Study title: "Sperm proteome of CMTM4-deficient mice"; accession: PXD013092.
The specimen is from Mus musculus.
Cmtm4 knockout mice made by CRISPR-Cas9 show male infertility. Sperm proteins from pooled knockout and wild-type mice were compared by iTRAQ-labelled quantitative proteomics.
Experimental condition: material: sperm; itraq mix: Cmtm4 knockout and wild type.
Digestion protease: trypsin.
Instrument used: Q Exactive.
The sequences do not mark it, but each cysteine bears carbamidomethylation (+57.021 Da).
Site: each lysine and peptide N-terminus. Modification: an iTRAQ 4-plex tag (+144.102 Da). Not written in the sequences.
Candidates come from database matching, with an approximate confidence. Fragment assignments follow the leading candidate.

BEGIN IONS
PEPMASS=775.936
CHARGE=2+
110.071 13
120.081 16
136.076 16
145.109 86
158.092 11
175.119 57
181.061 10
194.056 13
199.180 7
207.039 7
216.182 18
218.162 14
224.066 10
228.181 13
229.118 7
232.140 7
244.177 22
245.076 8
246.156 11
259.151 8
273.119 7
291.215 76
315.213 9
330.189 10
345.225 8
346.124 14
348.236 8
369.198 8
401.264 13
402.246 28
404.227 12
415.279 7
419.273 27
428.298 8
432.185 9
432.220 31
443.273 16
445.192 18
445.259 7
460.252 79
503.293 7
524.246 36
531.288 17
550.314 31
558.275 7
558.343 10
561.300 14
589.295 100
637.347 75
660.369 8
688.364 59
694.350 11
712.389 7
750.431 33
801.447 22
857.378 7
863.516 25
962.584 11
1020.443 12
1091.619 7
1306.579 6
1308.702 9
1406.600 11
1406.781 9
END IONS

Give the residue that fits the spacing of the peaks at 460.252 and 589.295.
The observed gap, 129.043, agrees with the residue mass of glutamate (E), 129.043.

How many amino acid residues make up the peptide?
11 residues.

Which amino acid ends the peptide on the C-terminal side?
Residue: lysine (K).

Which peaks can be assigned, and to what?
y1 +K (291.22) | y2 +Q (419.27) | y3 +M (550.31) | y4 +S (637.35) | y5 +I (750.43) | y6 +L (863.52) | y7 +V (962.58) | y8 +E (1091.62) | b1 +V (244.18) | b2 +T (345.23) | b3 +D (460.25) | b4 +E (589.30) | b5 +V (688.36) | b6 +L (801.45) | y2-H2O (401.26) | y2-NH3 (402.25) | a1 (216.18) | a4 (561.30) | a5 (660.37) | int. EV (229.12) | int. DE (245.08) | int. TDE (346.12) | int. TDEV (445.19) | cleaved tag (145.11)

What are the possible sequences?
VTDEVLISMQK
Reliability: confident

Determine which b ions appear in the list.
b1, b2, b3, b4, b5 and b6.

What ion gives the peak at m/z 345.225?
The ion at m/z 345.225 is b2, corresponding to the first 2 residues (VT), charge 1+.

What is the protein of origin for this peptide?
Ciliary-associated calcium-binding coiled-coil protein 1 (Cabcoco1, Q8CDT7), residues 175 to 185.